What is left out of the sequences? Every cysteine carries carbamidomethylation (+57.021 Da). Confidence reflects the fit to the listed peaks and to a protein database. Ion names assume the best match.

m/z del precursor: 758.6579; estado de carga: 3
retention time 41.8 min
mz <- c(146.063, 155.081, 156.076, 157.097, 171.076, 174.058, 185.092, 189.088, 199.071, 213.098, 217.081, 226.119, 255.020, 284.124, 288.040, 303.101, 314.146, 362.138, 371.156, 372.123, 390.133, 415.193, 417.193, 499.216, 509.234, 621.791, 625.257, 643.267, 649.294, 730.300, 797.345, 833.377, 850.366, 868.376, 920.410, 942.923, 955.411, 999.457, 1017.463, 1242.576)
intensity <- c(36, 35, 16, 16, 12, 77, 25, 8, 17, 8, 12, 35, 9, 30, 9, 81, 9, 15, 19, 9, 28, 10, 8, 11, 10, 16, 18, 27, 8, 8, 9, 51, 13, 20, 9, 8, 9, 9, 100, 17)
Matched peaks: y1 +H = 156.076, y2 +G = 213.098, y3 +T = 314.146, y4 +T = 415.193, y6 +SF = 649.294, y8 +PS = 833.377, y8++ = 417.193, y9 +S = 920.410, y10 +P = 1017.463, y10++ = 509.234, y13 +PGA = 1242.576, y13++ = 621.791, y21++ = 942.923, b1 +[+42.0106]-M = 174.058, b2 +E = 303.101, b3 +S = 390.133, y10-H2O = 999.457, b3-H2O = 372.123, a1 = 146.063, a3 = 362.138, PG internal = 155.081, SP-CO internal = 157.097, SP internal = 185.092, ES-CO internal = 189.088, ES-H2O internal = 199.071, ES internal = 217.081, PGA internal = 226.119, PGE internal = 284.124, ESPG internal = 371.156, PGESGA internal = 499.216
Proposed sequence: [+42.0106]-MESPGESGAGSPGAPSPSSFTTGH, probability 0.99
Formula: C94H140N26O38S
Mass error: -1.0 ppm
Intensity explained: 85%
Backbone bonds with an ion: 12 of 23
Species: Homo sapiens
Observed mass: 2272.952 Da

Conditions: The sample originates from Homo sapiens. Acquired with HCD fragmentation.